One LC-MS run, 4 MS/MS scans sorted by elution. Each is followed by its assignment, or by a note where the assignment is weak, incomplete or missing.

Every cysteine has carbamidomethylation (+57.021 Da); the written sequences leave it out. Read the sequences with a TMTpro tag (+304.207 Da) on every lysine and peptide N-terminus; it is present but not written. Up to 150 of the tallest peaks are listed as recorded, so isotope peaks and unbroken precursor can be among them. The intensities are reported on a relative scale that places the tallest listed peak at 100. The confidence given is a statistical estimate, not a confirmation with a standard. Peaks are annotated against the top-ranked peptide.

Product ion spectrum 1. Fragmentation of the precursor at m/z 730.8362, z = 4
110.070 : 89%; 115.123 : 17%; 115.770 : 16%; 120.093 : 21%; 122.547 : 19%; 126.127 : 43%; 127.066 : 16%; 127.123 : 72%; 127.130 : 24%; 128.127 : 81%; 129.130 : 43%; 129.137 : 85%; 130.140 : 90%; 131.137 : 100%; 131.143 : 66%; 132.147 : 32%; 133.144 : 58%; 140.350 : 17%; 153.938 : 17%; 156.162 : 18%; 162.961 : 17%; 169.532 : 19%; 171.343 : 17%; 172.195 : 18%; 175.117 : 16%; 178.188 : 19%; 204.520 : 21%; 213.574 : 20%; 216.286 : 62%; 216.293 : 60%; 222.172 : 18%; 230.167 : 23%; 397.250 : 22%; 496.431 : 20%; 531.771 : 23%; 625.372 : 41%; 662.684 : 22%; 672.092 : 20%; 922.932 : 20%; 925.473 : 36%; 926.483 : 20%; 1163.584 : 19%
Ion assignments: 131.137 is reporter; 130.140 is reporter; 110.070 is Imm-H; 129.137 is reporter; 128.127 is reporter; 127.123 is reporter; 131.143 is reporter; 133.144 is reporter; 129.130 is reporter; 126.127 is reporter; 625.372 is y5; 925.473 is y8; 132.147 is reporter; 127.130 is reporter; 531.771 is y9(2+); 926.483 is y8 isotope; 1163.584 is y10; 175.117 is y1
Putative peptide: EKM[Oxidation]S[Phospho]TDS[Phospho]PPTHGQDIHVTR - 40%; or EKM[Oxidation]ST[Phospho]DS[Phospho]PPTHGQDIHVTR - 25%; or EKM[Oxidation]S[Phospho]T[Phospho]DSPPTHGQDIHVTR - 10%; or EKM[Oxidation]STDS[Phospho]PPT[Phospho]HGQDIHVTR - 10%
The site of the modification is ambiguous.
Source protein: Spermatogenesis-associated protein 19, mitochondrial (SPATA19, Q7Z5L4)

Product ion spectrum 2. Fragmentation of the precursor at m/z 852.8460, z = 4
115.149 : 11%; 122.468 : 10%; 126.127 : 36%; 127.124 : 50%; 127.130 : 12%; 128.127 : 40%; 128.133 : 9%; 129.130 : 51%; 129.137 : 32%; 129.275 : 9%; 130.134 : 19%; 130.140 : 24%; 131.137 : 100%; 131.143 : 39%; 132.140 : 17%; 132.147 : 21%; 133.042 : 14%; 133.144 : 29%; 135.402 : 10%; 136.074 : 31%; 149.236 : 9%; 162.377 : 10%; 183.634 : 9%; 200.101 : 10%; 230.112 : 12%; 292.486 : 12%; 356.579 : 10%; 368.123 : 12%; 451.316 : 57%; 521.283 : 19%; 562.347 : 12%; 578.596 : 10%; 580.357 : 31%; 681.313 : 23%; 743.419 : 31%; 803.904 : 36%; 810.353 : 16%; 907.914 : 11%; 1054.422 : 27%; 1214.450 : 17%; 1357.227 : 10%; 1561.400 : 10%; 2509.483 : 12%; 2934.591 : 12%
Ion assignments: 131.137 is reporter; 451.316 is y1; 129.130 is reporter; 127.124 is reporter; 128.127 is reporter; 131.143 is reporter; 126.127 is reporter; 129.137 is reporter; 580.357 is y2; 743.419 is y3; 136.074 is Imm-Y; 133.144 is reporter; 1054.422 is b6; 130.140 is reporter; 681.313 is b3; 132.147 is reporter; 521.283 is b2; 130.134 is reporter; 132.140 is reporter; 1214.450 is b7; 810.353 is b4; 133.042 is Imm-C(cam); 127.130 is reporter; 230.112 is int TQ; 562.347 is y2-18; 368.123 is int M[Oxidation]GY; 200.101 is int AQ; 128.133 is reporter
Putative peptide: DTCEEDCPGSTM[Oxidation]GYM[Oxidation]AQS[Phospho]TQYEK - 35%; or DTCEEDCPGS[Phospho]TM[Oxidation]GYM[Oxidation]AQSTQYEK - 20%; or DTCEEDCPGSTM[Oxidation]GYM[Oxidation]AQST[Phospho]QYEK - 15%; or DTCEEDCPGST[Phospho]M[Oxidation]GYM[Oxidation]AQSTQYEK - 10%
The site of the modification is ambiguous.
Source protein: A-kinase anchor protein 4 (AKAP4, Q5JQC9)

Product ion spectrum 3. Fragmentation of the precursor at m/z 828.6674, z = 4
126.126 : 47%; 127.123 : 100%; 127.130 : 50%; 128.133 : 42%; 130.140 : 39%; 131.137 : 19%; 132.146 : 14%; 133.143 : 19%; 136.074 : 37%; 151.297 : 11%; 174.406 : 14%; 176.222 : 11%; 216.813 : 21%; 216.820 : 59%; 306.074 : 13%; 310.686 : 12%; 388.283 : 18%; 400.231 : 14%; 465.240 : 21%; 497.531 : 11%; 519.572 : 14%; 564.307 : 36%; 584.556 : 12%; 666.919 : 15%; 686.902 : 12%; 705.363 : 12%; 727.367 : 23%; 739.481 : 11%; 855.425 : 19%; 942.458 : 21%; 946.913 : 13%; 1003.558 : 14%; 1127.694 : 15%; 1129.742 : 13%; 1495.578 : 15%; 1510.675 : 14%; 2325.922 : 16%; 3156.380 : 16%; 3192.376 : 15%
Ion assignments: 127.123 is reporter; 127.130 is reporter; 126.126 is reporter; 128.133 is reporter; 130.140 is reporter; 136.074 is Imm-Y; 564.307 is b2; 727.367 is b3; 942.458 is b5; 465.240 is b1; 133.143 is reporter; 131.137 is reporter; 855.425 is b4; 132.146 is reporter
Putative peptide: CVYQSLYM[Oxidation]GNEPTPTKSLS[Phospho]K - 45%; or CVYQSLYM[Oxidation]GNEPTPTKS[Phospho]LSK - 15%; or CVYQSLYM[Oxidation]GNEPT[Phospho]PTKSLSK - 15%; or CVYQSLY[Phospho]M[Oxidation]GNEPTPTKSLSK - 10%
The site of the modification is ambiguous.

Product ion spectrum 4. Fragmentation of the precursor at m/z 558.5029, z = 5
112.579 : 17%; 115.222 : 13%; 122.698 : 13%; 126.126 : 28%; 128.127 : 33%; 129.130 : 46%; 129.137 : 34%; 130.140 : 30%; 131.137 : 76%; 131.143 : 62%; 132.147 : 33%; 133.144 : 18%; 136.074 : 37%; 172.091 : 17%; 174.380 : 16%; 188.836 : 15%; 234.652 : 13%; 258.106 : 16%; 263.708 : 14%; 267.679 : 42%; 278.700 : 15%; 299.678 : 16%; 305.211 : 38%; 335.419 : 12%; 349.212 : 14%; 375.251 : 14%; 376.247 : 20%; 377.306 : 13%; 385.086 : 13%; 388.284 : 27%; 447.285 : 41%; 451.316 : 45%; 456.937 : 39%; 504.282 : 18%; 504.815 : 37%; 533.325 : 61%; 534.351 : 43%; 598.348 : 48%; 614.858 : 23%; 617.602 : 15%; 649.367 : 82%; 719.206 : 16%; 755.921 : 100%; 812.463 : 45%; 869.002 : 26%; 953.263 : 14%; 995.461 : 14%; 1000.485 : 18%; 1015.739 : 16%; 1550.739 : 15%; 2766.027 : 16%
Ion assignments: 755.921 is b10-98(2+); 649.367 is b7-98(2+); 131.137 is reporter; 131.143 is reporter; 533.325 is b5(2+); 598.348 is y2; 129.130 is reporter; 451.316 is y1; 812.463 is b11-98(2+); 534.351 is y2-64; 267.679 is y2-64(2+); 447.285 is b2; 305.211 is intact tag; 136.074 is Imm-Y; 504.815 is b4(2+); 129.137 is reporter; 128.127 is reporter; 132.147 is reporter; 130.140 is reporter; 126.126 is reporter; 869.002 is b12-98(2+); 614.858 is b6(2+); 376.247 is b1; 133.144 is reporter; 258.106 is int QE; 299.678 is y2(2+); 349.212 is y3(2+)
Putative peptide: AAEKGYS[Phospho]VGGLLQEVM[Oxidation]K - 99%
Elemental formula: C102[13C]21H206N23[15N]6O38PS | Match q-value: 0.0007 | Source protein: A-kinase anchor protein 4 (AKAP4, Q5JQC9)

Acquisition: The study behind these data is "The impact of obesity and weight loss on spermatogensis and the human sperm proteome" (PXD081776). Sample species: Homo sapiens. Obese participants were followed before and 3 and 6 months after bariatric surgery, and compared with normal-weight controls. Sperm and seminal fluid proteomes and phosphoproteomes were measured with TMT labelling. Sonication, trypsin digestion (S-trap), TMTpro labelling with global internal standard, Fe(III)-NTA phosphopeptide enrichment, high-pH fractionation, nanoLC (180 min gradient) on Q Exactive HF-X. Protease: trypsin. Fragmentation = HCD.